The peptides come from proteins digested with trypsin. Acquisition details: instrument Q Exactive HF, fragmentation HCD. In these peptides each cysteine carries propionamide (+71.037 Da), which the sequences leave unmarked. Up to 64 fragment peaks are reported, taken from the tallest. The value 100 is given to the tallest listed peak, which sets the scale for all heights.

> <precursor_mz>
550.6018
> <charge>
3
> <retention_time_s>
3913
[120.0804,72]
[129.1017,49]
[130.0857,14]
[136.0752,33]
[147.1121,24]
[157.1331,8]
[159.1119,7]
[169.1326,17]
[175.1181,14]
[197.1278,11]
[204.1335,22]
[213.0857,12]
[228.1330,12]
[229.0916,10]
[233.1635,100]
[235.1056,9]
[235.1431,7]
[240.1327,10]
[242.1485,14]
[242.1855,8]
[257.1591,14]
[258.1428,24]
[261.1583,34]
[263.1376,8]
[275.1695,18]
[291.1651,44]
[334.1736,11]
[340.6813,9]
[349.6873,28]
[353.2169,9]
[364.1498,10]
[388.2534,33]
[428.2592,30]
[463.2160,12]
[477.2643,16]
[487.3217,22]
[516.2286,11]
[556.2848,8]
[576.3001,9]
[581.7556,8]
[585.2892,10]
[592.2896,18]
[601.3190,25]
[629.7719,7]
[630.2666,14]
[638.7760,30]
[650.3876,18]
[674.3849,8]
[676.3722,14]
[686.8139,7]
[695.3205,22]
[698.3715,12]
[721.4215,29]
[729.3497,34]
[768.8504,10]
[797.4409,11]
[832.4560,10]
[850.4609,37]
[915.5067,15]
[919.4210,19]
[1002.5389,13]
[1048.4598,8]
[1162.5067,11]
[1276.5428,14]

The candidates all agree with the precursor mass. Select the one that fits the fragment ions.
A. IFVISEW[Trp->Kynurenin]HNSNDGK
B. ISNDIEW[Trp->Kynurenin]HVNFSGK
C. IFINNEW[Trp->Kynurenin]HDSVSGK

C: IFINNEW[Trp->Kynurenin]HDSVSGK. b and y ions matched: 5 for A, 4 for B and 15 for C.

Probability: 90%
Peak annotations: 147.1121 -> y1, 204.1335 -> y2, 291.1651 -> y3, 477.2643 -> y5, 592.2896 -> y6, 729.3497 -> y7, 919.4210 -> y8, 1048.4598 -> y9, 1162.5067 -> y10, 581.7556 -> y10 2+, 1276.5428 -> y11, 638.7760 -> y11 2+, 695.3205 -> y12 2+, 768.8504 -> y13 2+, 261.1583 -> b2, 129.1017 -> y1-H2O, 130.0857 -> y1-NH3, 516.2286 -> y9-NH3 2+, 629.7719 -> y11-H2O 2+, 630.2666 -> y11-NH3 2+, 686.8139 -> y12-NH3 2+, 233.1635 -> a2, 228.1330 -> internal-IN, 229.0916 -> internal-NN, 120.0804 -> immonium F